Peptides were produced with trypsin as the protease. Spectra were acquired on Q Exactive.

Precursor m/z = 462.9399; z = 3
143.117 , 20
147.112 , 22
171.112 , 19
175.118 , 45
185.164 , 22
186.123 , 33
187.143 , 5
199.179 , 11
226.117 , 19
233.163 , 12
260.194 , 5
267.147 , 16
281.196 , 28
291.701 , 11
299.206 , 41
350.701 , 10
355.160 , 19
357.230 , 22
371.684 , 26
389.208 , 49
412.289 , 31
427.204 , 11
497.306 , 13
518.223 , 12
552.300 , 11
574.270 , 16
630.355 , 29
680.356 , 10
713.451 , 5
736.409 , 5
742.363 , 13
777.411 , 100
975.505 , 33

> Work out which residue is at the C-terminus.
K (lysine).

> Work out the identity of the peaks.
- 147.112: y1 +K
- 260.194: y2 +L
- 552.300: y4 +EY
- 680.356: y5 +Q
- 777.411: y6 +P
- 389.208: y6^2+
- 975.505: y8 +PT
- 171.112: b2 +LG
- 299.206: b3 +K
- 412.289: b4 +L
- 281.196: b3-18
- 143.117: a2
- 186.123: int(GK)
- 226.117: int(PQ)
- 355.160: int(PQE)
- 518.223: int(PQEY)

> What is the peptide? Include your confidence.
LGKLPTPQEYLK
ID confidence: confident
Other candidates: nothing close

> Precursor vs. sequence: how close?
The error is +4.3 ppm, given a calculated m/z of 462.9379.

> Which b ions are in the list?
b2, b3 and b4.